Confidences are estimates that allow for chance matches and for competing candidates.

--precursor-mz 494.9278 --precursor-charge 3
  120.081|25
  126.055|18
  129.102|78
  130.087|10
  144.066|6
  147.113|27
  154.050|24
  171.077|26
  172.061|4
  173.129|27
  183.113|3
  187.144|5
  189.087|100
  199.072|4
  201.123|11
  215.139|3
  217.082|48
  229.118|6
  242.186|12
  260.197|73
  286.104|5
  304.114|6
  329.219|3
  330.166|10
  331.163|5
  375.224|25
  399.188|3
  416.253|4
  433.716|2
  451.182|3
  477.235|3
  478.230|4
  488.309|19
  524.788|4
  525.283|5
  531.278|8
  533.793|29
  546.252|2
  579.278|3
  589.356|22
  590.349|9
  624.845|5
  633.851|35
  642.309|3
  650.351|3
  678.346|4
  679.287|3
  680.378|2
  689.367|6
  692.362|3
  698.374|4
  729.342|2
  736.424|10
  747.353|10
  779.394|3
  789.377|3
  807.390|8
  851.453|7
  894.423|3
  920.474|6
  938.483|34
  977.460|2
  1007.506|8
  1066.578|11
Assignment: SESLKSDFTIDLK
Conf.: very strong, 99%
Modified residues: none
Formula: C65H107N15O24
Precursor mass error: +0.2 ppm
Explained intensity: 83%
Order taken from the database: none
Ion assignments: immonium F at 120.081, y1-H2O+ at 129.102, y1-NH3+ at 130.087, y1+ at 147.113, internal SL-CO at 173.129, internal SL-H2O at 183.113, internal TI-CO at 187.144, a2+ at 189.087, b2-H2O+ at 199.072, internal SL at 201.123, internal TI at 215.139, b2+ at 217.082, internal ID at 229.118, y2-H2O+ at 242.186, y2+ at 260.197, b3-H2O+ at 286.104, b3+ at 304.114, internal SLK at 329.219, internal ESL at 330.166, internal KSD at 331.163, y3+ at 375.224, b4-H2O+ at 399.188, internal SLKS at 416.253, internal SDFT at 451.182, internal DFTI at 477.235, internal KSDF at 478.230, y4+ at 488.309, y9-H2O++ at 524.788, y9-NH3++ at 525.283, y9++ at 533.793, y5+ at 589.356, y11-H2O++ at 624.845, y11++ at 633.851, y12-H2O++ at 689.367, y12++ at 698.374, b7-H2O+ at 729.342, y6+ at 736.424, b7+ at 747.353, y7+ at 851.453, b8+ at 894.423, y8-H2O+ at 920.474, y8+ at 938.483, b9-H2O+ at 977.460, y9+ at 1066.578

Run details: Recorded for this sample: run type: standard. Peptides were fragmented with HCD. Material: synthetic peptides.